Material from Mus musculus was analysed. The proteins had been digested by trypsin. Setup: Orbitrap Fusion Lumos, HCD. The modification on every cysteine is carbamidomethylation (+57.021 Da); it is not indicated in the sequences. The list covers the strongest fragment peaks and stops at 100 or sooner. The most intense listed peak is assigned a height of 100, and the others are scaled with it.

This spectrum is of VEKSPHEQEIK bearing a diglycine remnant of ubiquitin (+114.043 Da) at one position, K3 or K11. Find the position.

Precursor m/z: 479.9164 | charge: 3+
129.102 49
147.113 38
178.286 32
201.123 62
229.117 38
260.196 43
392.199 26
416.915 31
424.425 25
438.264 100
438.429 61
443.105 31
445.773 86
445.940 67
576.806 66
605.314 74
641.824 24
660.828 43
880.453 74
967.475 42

K3 accounts for y2 at 260.196, y7 at 880.453 and y8 at 967.475, which K11 cannot do. The location is K3: VEK(gg)SPHEQEIK.

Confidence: very strong
Explained peaks: 147.113 -> y1; 260.196 -> y2; 392.199 -> y6 2+; 880.453 -> y7; 967.475 -> y8; 605.314 -> y9 2+; 229.117 -> b2; 129.102 -> y1-H2O; 660.828 -> y10-H2O 2+; 201.123 -> a2